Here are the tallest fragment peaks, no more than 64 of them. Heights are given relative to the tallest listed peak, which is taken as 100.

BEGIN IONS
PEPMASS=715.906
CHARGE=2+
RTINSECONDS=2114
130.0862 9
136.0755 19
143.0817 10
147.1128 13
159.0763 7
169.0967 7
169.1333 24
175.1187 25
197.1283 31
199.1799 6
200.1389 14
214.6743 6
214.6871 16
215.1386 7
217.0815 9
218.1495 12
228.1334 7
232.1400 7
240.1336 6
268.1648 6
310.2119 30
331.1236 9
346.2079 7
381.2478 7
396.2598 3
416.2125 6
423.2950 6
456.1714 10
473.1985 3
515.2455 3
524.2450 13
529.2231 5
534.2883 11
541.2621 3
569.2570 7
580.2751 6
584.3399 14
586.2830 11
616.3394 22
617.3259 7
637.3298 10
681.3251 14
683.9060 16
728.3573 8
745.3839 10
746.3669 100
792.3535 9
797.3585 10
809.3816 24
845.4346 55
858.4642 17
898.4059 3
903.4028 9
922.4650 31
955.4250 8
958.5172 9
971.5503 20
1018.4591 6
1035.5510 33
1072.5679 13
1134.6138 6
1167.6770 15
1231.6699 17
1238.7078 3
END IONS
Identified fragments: 147.1128 = y1 +K, 218.1495 = y2 +A, 346.2079 = y4 +GA, 580.2751 = y6 +SM[+15.9949], 681.3251 = y7 +T, 809.3816 = y8 +Q, 922.4650 = y9 +I, 1035.5510 = y10 +L, 1134.6138 = y11 +V, 1231.6699 = y12 +P, 616.3394 = y12++, 200.1389 = b2 +KA, 396.2598 = b4 +PV, 130.0862 = y1-NH3, 617.3259 = y7-CH4SO, 745.3839 = y8-CH4SO, 792.3535 = y8-NH3, 858.4642 = y9-CH4SO, 971.5503 = y10-CH4SO, 1167.6770 = y12-CH4SO, 584.3399 = y12-CH4SO++, 1238.7078 = y13-CH4SO, 683.9060 = precursor-CH4SO++, 268.1648 = int APV, 310.2119 = int PVL, 381.2478 = int APVL, 423.2950 = int PVLI
Candidate sequences:
  KAPVLIQTSM[+15.9949]GAAK | very strong, 99%
Modifications: oxidation on M10
Formula: C62H111N17O19S
Explained intensity: 43%
Bond coverage: 10 of 13

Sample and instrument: Proteolysis was carried out with trypsin. Data were collected on Q Exactive.